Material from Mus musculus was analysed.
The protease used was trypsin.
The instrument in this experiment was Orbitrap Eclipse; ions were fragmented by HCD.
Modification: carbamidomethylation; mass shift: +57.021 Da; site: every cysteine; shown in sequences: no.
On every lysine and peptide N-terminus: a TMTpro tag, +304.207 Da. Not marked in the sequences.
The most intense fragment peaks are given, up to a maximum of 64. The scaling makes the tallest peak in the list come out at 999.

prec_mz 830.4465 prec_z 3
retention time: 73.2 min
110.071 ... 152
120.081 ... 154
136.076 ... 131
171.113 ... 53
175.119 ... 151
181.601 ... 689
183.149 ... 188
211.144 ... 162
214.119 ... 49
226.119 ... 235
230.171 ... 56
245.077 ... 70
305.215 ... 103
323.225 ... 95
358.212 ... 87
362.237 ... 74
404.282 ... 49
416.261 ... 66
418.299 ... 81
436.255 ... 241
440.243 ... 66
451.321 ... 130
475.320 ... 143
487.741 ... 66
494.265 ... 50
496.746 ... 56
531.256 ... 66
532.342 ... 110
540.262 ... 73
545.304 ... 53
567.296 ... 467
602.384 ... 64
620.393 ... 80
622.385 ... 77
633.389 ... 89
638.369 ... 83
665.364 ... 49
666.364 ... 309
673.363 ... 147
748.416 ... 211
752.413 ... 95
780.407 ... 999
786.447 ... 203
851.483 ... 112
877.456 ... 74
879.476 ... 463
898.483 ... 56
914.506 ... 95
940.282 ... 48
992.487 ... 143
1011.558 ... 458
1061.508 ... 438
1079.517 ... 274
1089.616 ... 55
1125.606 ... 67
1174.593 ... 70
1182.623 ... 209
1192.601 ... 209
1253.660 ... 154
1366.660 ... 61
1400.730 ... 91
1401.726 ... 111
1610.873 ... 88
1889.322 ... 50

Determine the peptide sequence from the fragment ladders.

The precursor appears at m/z 830.4465 with charge 3+; its neutral mass is 2488.318 Da.

y series | from C-terminus | start H2O + H+ (19.018):
y1 175.119: +156.101 = R
y3 416.261: +241.142 = maybe L/I + Q; order not shown
y4 545.304: +129.043 = E
y5 673.363: +128.059 = Q
y6 786.447: +113.084 = L/I
y7 914.506: +128.059 = Q
y8 1011.558: +97.052 = P
y9 1125.606: +114.048 = N
y10 1182.623: +57.017 = G
y11 1253.660: +71.037 = A
y12 1400.730: +147.070 = F
y14 1610.873: +210.143 = maybe L/I + P; order not shown
Gap from the last y ion to MH+: 878.45 = a gap that this step does not resolve

For the b series, read from the N-terminus and start from a proton (1.007):
b1 436.255: +435.248 = M with the terminal +304.21
b2 567.296: +131.041 = M
b3 666.364: +99.068 = V
b4 780.407: +114.043 = N
b5 879.476: +99.069 = V
b7 1089.616: +210.140 = maybe L/I + P; order not shown

The steps fix MMVNV(210.140 Da)FAGNPQLQE(241.142 Da)R, where a mass stands for residues that they leave open. L stands for leucine or isoleucine, which have the same mass.

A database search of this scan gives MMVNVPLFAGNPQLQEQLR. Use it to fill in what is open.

PL weighs 210.137, for the gap of 210.140.
QL weighs 241.143, for the gap of 241.142.
The whole peptide comes to 2488.326 Da, against 2488.318 measured.

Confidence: confident
Assignments:
Imm-F	120.081
y1	175.119
int PL-CO	183.149
int PL	211.144
int VN	214.119
int PQ	226.119
tag ion	305.215
int PLF	358.212
y3	416.261
b1	436.255
y4	545.304
b2	567.296
a3	638.369
b3	666.364
y5	673.363
a4	752.413
b4	780.407
y6	786.447
a5	851.483
b5	879.476
y7	914.506
y8	1011.558
b7	1089.616
y9	1125.606
y10	1182.623
y11	1253.660
y12	1400.730
y12 isotope	1401.726
y14	1610.873